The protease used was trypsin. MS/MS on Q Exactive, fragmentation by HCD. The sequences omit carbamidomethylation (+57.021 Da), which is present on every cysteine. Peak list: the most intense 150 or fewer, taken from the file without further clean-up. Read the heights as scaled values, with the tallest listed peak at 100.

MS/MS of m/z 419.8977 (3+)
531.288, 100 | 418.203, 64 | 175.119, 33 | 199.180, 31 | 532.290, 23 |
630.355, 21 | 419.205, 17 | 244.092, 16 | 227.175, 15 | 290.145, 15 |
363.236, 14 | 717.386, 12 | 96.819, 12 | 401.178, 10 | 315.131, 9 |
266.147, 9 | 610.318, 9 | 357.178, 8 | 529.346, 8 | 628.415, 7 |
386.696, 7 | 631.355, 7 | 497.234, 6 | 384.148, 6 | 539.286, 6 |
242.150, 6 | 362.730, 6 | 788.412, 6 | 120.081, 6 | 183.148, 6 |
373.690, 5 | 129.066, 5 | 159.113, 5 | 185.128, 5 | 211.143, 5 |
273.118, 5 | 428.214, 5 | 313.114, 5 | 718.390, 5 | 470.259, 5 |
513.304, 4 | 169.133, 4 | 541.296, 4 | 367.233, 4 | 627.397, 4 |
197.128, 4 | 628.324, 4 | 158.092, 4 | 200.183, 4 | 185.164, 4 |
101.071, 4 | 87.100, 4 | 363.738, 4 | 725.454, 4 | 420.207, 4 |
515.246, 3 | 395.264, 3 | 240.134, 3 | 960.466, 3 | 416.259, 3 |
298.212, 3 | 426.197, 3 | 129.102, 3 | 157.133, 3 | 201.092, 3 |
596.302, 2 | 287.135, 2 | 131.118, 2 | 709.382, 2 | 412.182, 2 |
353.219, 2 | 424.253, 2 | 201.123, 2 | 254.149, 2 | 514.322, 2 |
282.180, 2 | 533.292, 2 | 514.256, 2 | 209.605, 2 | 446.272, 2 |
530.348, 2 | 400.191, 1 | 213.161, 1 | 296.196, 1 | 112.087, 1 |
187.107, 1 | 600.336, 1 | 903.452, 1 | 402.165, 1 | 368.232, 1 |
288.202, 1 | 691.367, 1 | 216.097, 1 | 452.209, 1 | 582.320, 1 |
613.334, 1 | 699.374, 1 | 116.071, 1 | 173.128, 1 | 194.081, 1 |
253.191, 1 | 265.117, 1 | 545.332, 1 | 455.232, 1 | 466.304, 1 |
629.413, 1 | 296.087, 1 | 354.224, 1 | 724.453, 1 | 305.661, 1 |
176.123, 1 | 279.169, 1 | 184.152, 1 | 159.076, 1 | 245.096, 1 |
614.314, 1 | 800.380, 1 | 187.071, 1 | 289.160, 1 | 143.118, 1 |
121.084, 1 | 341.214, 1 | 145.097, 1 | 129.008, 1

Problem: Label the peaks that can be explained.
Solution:
175.119  y1
290.145  y2
418.203  y3
209.605  y3²⁺
531.288  y4
266.147  y4²⁺
630.355  y5
717.386  y6
903.452  y8
960.466  y9
227.175  b2
298.212  b3
470.259  b5
541.296  b6
628.324  b7
158.092  y1-NH3
273.118  y2-NH3
400.191  y3-H2O
401.178  y3-NH3
201.092  y3-NH3²⁺
514.256  y4-NH3
613.334  y5-NH3
699.374  y6-H2O
610.318  b7-H2O
709.382  b8-H2O
199.180  a2
513.304  a6
600.336  a7
129.066  int AG
157.133  int LA-CO
159.076  int AS
159.113  int SV-CO
185.128  int LA
185.164  int VL-CO
187.071  int DA
187.107  int SV
213.161  int VL
216.097  int QD-CO
242.150  int LQ
244.092  int QD
315.131  int AGDA
341.214  int VLQ
357.178  int LQD
101.071  Imm-Q
112.087  Imm-R-NH3
176.123  y1 13C
200.183  a2 13C
245.096  int QD 13C
419.205  y3 13C
420.207  y3 13C2
532.290  y4 13C
533.292  y4 13C2
631.355  y5 13C
718.390  y6 13C

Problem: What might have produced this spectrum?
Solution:
* LLAGDASVLQDR [confident]

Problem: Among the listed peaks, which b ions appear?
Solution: b2, b3, b5, b6 and b7.